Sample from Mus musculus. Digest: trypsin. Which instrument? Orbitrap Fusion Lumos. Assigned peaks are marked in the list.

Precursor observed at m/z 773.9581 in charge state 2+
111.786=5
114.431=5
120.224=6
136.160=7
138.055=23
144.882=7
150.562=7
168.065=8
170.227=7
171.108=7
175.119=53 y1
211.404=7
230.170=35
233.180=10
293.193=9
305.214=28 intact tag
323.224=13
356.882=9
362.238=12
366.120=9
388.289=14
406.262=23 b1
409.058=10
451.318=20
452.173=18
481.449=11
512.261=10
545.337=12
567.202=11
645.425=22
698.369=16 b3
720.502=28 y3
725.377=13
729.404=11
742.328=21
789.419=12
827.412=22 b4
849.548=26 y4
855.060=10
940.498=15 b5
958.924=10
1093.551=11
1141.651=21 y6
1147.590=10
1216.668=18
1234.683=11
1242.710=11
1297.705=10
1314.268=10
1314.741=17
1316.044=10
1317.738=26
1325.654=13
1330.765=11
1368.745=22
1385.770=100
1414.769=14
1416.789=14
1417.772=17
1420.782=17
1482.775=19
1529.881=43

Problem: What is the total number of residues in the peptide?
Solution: Length: 7 residues.

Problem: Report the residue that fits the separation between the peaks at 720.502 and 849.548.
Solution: The step is 129.046; glutamate (E) has residue mass 129.043 and matches it.

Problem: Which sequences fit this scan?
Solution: (+304.21)-TYEELK(+304.21)R [95%]

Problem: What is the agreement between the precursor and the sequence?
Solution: Since the calculated m/z is 773.9579, the error works out to +0.3 ppm.